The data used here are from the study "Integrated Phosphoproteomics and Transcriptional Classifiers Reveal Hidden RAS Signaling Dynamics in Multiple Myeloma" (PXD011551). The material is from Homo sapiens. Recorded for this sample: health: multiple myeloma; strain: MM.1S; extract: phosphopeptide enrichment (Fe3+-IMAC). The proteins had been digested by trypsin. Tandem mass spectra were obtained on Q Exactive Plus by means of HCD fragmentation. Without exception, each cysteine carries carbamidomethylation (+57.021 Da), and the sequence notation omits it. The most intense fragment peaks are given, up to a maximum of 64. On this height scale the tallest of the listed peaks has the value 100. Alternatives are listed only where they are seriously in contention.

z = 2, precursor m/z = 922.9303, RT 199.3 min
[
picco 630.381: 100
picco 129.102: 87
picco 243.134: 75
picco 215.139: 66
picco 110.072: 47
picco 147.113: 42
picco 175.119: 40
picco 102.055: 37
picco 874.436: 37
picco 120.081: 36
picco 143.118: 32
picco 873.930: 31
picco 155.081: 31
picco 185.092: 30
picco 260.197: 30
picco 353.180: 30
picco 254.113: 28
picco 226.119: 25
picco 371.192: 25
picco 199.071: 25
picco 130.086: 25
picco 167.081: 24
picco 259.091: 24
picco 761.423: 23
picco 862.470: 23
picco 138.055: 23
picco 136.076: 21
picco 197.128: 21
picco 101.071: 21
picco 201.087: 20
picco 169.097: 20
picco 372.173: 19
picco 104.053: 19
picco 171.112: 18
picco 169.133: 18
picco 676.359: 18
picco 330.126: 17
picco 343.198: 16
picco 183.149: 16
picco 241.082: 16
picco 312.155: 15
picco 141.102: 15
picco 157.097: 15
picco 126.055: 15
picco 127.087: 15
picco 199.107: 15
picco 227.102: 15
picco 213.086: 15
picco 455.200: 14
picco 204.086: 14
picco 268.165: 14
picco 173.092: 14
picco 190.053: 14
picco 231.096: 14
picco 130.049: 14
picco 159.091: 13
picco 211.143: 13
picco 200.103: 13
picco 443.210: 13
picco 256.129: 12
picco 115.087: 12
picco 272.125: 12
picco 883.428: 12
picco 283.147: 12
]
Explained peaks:
- 147.113: y1
- 260.197: y2
- 630.381: y6
- 761.423: y7
- 862.470: y8
- 243.134: b2
- 372.173: b3
- 443.210: b4
- 129.102: y1-H2O
- 130.086: y1-NH3
- 215.139: a2
- 873.930: p-H3PO4++
- 254.113: internal PSS-H2O
- 272.125: internal PSS
- 330.126: internal EEA
- 371.192: internal PSSV
- 102.055: Imm-E
- 104.053: Imm-M
- 874.436: p-H3PO4++ isotope
Possible sequences:
1. LEEAMS[Phospho]ELTMPSSVLK (confidence 0.90)
Backbone bonds with an ion: 8 of 15
Species: Homo sapiens
Order not shown by the fragments: L1-E2, M5-L8, P11-V14